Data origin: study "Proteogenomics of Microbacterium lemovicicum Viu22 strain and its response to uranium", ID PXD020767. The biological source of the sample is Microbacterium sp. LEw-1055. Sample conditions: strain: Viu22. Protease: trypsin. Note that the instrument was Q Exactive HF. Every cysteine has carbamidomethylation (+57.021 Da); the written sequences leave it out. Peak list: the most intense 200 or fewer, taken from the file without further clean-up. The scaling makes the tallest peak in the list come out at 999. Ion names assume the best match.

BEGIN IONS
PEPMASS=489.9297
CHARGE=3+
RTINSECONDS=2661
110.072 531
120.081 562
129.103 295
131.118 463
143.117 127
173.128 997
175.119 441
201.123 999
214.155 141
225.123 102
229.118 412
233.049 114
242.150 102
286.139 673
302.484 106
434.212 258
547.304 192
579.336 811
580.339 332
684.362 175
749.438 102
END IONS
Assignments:
175.119  y1
434.212  y4
547.304  y5
684.362  y6
242.150  b2
225.123  b2-NH3
214.155  a2
110.072  imm(H)
ID: LQQLATEHLMGAR, probability 90%
Theoretical neutral mass: 1466.7664 Da
Bonds covered: 5 of 12
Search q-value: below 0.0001